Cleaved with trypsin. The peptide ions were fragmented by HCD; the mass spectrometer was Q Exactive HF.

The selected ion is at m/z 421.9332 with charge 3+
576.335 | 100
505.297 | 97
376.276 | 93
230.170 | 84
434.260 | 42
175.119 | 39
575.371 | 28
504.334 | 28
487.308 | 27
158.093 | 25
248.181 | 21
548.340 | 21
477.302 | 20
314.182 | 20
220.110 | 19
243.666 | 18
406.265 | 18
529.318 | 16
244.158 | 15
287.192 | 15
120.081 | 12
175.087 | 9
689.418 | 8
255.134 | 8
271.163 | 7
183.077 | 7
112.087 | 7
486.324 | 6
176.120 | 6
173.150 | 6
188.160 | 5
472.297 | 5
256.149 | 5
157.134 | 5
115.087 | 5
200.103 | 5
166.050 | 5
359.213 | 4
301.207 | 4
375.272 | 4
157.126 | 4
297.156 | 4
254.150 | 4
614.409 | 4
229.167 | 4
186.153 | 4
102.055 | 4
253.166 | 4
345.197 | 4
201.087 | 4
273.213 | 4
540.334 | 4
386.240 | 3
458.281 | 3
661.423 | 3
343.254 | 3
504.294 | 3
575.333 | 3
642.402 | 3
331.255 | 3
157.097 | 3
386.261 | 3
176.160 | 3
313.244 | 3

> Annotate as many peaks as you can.
120.081 -> immonium F | 200.103 -> internal-AQ | 230.170 -> intact tag | 244.158 -> y2-NH3++ | 287.192 -> b1+ | 376.276 -> y1+ | 406.265 -> a2+ | 434.260 -> b2+ | 477.302 -> a3+ | 486.324 -> y2-H2O+ | 487.308 -> y2-NH3+ | 504.334 -> y2+ | 505.297 -> b3+ | 548.340 -> a4+ | 575.371 -> y3+ | 576.335 -> b4+ | 661.423 -> a5+ | 689.418 -> b5+

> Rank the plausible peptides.
- [TMT6plex]-GFAAIAQK[TMT6plex] (high, 99%)